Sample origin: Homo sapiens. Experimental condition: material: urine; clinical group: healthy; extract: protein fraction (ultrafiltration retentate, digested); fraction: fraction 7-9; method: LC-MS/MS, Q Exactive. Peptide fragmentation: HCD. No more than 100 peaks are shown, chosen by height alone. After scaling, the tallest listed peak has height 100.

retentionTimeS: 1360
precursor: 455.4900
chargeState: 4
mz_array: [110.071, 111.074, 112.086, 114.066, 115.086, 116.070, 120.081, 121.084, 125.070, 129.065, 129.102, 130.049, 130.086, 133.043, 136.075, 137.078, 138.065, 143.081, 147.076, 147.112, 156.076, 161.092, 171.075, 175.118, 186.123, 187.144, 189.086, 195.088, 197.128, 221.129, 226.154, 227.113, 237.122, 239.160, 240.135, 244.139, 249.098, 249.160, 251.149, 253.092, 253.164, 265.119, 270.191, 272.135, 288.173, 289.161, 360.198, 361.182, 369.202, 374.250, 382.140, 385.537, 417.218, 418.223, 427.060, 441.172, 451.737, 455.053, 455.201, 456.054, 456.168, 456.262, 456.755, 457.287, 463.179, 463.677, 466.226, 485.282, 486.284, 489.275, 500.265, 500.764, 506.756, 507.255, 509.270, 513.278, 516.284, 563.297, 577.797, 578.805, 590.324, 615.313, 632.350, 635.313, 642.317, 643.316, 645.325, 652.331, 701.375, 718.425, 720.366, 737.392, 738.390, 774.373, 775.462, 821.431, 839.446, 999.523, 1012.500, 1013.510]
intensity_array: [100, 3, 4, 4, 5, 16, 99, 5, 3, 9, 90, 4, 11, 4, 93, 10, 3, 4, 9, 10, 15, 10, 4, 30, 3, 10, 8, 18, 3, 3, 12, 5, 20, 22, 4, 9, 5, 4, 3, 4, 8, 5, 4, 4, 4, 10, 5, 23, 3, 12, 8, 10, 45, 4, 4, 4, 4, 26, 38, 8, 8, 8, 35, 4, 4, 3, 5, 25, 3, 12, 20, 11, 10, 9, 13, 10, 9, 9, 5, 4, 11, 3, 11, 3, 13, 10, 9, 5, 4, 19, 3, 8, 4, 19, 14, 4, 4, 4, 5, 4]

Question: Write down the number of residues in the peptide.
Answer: Peptide length = 16 residues.

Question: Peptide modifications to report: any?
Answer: Negative.

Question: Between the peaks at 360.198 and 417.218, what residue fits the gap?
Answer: It works out to 57.020, which fits glycine (G) (residue mass 57.021).

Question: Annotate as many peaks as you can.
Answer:
| m/z | ion |
|---|---|
| 175.118 | y1 +R |
| 289.161 | y2 +N |
| 360.198 | y3 +A |
| 417.218 | y4 +G |
| 516.284 | y5 +V |
| 645.325 | y6 +E |
| 774.373 | y7 +E |
| 451.737 | y8²⁺ +K |
| 999.523 | y9 +P |
| 500.265 | y9²⁺ |
| 244.139 | b2 +SR |
| 485.282 | b4 +LQ |
| 632.350 | b5 +F |
| 652.331 | b11²⁺ |
| 272.135 | y2-NH3 |
| 227.113 | b2-NH3 |
| 701.375 | b6-H2O |
| 457.287 | a4 |
| 112.086 | immonium R-NH3 |
| 120.081 | immonium F |
| 121.084 | immonium F 13C |
| 418.223 | y4 13C |
| 486.284 | b4 13C |
| 500.764 | y9²⁺ 13C |

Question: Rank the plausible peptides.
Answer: SRLQFSTPKEEVGANR (confidence 99%)

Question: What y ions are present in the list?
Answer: y1, y2, y3, y4, y5, y6, y7, y8 and y9.

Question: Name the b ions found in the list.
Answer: b2, b4, b5 and b11.

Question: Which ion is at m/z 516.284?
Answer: Ion: y5. m/z: 516.284. Corresponds to the last 5 residues (VGANR), charge 1+.

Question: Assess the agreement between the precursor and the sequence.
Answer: Theoretical m/z = 455.4919, thus error = -4.1 ppm.